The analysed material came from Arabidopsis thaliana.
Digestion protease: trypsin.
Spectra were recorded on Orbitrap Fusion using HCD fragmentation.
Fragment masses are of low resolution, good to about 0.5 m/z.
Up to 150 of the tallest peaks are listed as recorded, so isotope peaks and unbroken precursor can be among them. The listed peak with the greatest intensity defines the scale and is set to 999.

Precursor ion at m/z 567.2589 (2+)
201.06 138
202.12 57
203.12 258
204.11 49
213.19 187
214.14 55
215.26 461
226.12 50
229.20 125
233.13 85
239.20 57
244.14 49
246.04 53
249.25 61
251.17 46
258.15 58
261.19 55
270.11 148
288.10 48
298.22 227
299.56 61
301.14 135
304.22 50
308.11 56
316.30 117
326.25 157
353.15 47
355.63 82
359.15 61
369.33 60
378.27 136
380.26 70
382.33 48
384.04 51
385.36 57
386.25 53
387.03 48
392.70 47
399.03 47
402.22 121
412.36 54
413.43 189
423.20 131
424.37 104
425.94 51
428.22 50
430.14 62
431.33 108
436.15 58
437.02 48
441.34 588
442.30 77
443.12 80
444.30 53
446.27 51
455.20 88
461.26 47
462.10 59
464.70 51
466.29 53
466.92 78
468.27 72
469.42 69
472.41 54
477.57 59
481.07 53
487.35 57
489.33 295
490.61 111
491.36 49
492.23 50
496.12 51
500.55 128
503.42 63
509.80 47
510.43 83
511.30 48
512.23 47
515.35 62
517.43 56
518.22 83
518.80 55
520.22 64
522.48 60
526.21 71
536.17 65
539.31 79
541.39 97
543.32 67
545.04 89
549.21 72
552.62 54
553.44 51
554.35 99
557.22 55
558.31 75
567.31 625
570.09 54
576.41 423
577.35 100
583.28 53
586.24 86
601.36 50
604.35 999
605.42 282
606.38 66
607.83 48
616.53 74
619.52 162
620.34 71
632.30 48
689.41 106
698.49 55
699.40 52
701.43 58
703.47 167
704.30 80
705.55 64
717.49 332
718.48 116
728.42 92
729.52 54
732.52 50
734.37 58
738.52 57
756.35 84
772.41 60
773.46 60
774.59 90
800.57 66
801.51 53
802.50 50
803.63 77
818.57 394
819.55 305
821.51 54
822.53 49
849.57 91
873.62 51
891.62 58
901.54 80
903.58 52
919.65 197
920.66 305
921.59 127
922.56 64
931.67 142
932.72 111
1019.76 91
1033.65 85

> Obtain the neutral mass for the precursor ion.
With 1.00728 as the proton mass, (m/z − 1.00728) × 2 = 1132.503 Da.

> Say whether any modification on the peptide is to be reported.
The answer is no.

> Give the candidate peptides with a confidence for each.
{"DSIDSTHYPV": "99%"}

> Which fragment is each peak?
- b2+, 203.12
- y2+, 215.26
- b3-H2O+, 298.22
- b3+, 316.30
- y3+, 378.27
- b4-H2O+, 413.43
- b4+, 431.33
- y4+, 515.35
- b5+, 518.22
- b6-H2O+, 601.36
- y5+, 616.53
- b6+, 619.52
- b6+ iso1, 620.34
- y6+, 703.47
- y6+ iso1, 704.30
- b7-H2O+, 738.52
- b7+, 756.35
- y7+, 818.57
- b8-H2O+, 901.54
- b8+, 919.65
- y8+, 931.67

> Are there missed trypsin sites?
No, none.

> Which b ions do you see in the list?
b2, b3, b4, b5, b6, b7 and b8.

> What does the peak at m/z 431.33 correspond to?
m/z 431.33 = b4+; the first 4 residues (DSID), charge 1+.

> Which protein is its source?
Phenylalanine--tRNA ligase, chloroplastic/mitochondrial (At3g58140, Q94K73), residues 187 to 196 (other genes whose proteins hold it: 1).